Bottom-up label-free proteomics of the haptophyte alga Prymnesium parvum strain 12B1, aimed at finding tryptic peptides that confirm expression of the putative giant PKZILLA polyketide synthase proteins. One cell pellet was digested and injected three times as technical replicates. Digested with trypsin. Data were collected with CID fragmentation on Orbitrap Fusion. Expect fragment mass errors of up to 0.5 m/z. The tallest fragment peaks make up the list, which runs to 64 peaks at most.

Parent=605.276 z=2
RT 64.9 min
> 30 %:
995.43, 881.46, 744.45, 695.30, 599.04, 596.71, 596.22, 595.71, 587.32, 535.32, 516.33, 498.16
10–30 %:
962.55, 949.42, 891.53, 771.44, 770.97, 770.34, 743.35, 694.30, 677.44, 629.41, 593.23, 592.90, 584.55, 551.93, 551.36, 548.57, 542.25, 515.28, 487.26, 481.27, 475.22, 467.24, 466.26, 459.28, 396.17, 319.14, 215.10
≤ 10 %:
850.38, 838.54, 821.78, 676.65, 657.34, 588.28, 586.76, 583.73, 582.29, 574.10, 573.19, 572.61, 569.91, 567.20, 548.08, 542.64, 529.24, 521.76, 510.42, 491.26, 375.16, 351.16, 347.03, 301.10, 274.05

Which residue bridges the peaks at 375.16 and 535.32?
Here the gap is 160.16, a match for cysteine (C) with carbamidomethylation with its residue mass of 160.03.

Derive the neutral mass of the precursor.
First m/z − 1.00728, then × 2: 1208.537 Da.

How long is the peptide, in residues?
Number of residues: 9.

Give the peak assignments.
215.10 = b2+ | 375.16 = y3+ | 487.26 = a4+ | 515.28 = b4+ | 535.32 = y4+ | 596.22 = prec-H2O++ | 657.34 = b5-H2O+ | 695.30 = y5+ | 881.46 = y6+ | 995.43 = y7+

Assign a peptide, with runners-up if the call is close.
1) LTNWC(cam)C(cam)SLR | 0.99